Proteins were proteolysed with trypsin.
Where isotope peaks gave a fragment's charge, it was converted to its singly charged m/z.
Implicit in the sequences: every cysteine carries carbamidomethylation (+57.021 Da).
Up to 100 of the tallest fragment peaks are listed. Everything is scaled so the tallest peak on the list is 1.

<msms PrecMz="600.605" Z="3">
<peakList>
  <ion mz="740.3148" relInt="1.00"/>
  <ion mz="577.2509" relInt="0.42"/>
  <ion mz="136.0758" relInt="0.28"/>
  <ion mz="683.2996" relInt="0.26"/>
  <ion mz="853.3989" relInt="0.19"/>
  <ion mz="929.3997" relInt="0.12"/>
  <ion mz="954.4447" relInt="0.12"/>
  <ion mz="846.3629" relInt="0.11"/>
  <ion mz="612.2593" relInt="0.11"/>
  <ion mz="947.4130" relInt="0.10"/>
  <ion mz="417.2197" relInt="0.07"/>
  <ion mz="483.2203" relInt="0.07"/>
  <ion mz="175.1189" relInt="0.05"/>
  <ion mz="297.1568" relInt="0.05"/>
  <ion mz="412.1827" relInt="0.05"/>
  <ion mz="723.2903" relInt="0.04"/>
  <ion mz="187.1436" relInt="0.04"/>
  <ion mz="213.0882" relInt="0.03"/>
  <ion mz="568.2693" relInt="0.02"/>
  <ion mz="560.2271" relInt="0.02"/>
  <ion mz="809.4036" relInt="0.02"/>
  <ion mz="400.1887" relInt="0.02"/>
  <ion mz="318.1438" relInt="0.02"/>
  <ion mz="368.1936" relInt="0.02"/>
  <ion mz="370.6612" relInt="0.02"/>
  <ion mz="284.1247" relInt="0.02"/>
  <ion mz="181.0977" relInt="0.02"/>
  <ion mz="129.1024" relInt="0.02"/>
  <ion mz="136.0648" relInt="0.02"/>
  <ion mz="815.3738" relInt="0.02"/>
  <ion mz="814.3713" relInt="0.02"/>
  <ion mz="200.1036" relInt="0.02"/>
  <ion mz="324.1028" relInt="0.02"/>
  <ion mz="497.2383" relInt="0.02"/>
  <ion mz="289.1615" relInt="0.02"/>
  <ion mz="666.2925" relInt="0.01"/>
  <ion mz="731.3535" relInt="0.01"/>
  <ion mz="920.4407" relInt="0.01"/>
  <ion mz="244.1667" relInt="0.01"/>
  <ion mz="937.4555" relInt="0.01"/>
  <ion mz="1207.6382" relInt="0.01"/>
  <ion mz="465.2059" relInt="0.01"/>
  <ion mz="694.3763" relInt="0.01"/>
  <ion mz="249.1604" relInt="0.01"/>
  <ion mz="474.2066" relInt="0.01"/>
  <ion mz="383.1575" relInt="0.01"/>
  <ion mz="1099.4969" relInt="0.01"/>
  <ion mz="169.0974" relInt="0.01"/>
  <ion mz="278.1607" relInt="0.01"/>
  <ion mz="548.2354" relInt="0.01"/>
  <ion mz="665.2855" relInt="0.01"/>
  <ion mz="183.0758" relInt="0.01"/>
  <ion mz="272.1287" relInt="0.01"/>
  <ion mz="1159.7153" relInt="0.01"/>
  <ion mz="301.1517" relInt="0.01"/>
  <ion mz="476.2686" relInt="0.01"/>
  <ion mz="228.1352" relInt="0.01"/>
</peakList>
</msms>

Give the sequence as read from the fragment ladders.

Neutral precursor mass: 1798.793 Da, from m/z 600.605 at charge 3+.

y series, C-terminal end first, starting from the mass of water plus a proton (19.018):
y1 175.1189: +156.1011 = R
y2 289.1615: +114.0426 = N
y3 417.2197: +128.0582 = Q
y4 577.2509: +160.0312 = C(+57.02)
y5 740.3148: +163.0639 = Y
y6 853.3989: +113.0841 = L/I
y7 954.4447: +101.0458 = T
From the final y ion to the whole peptide (MH+): 845.36 = a stretch that the mass alone does not identify

Reading the b ions from the N-terminus, with a proton (1.007) as the start:
b2 213.0882: +212.0809 = a gap (could be D + P, in either order)
b3 284.1247: +71.0365 = A
b4 412.1827: +128.0580 = Q
b5 483.2203: +71.0376 = A
b6 612.2593: +129.0390 = E
b7 683.2996: +71.0403 = A
b8 846.3629: +163.0633 = Y
b9 947.4130: +101.0501 = T

From these steps alone: [212.0809 Da]AQAEAYTLYCQNR. Any L could be I.

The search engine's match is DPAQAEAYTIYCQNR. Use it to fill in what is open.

- DP: calculated 212.080, observed 212.0809
Its calculated mass is 1798.794 Da, and the precursor gives 1798.793.

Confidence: near certain
Explained peaks: 175.1189 y1+ | 289.1615 y2+ | 417.2197 y3+ | 577.2509 y4+ | 740.3148 y5+ | 370.6612 y5++ | 853.3989 y6+ | 954.4447 y7+ | 213.0882 b2+ | 284.1247 b3+ | 412.1827 b4+ | 483.2203 b5+ | 612.2593 b6+ | 683.2996 b7+ | 846.3629 b8+ | 947.4130 b9+ | 560.2271 y4-NH3+ | 723.2903 y5-NH3+ | 1099.4969 y8-H2O+ | 465.2059 b5-H2O+ | 665.2855 b7-H2O+ | 929.3997 b9-H2O+ | 169.0974 PA internal | 200.1036 AQ internal | 297.1568 PAQ internal | 324.1028 YC internal | 368.1936 PAQA internal | 497.2383 PAQAE internal | 568.2693 PAQAEA internal | 136.0758 Imm-Y